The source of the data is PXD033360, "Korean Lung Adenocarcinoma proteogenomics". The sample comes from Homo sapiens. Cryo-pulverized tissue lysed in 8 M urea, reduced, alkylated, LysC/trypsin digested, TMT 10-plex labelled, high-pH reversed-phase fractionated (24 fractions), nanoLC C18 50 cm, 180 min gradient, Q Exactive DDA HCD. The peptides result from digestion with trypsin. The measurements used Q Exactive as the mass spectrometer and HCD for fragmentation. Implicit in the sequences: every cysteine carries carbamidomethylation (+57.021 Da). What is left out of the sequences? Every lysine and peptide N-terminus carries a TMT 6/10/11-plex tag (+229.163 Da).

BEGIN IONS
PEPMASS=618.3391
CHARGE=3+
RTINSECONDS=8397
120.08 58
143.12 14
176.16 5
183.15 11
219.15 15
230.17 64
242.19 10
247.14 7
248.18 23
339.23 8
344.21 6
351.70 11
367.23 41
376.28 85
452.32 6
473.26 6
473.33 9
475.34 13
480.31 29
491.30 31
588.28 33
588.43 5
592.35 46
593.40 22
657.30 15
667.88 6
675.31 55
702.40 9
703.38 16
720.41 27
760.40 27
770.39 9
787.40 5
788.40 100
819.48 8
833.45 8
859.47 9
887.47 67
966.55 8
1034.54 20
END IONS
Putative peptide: NEDSLVFVQTDK - firm, 99%
Calculated mass: 1851.9984 Da
Error: -1.6 ppm
Backbone bonds with an ion: 11 of 11
Organism: Homo sapiens
Marked peaks:
* 788.40 = b5
* 376.28 = y1
* 887.47 = b6
* 230.17 = cleaved tag
* 120.08 = F immonium
* 675.31 = b4
* 592.35 = y3
* 588.28 = b3
* 491.30 = y2
* 720.41 = y4
* 760.40 = a5
* 1034.54 = b7
* 703.38 = y4-NH3
* 219.15 = int VF-CO
* 657.30 = b4-H2O
* 351.70 = y4-H2O^2
* 702.40 = y4-H2O
* 859.47 = a6
* 770.39 = b5-H2O
* 966.55 = y6
* 819.48 = y5
* 247.14 = int VF
* 344.21 = b1
* 473.26 = b2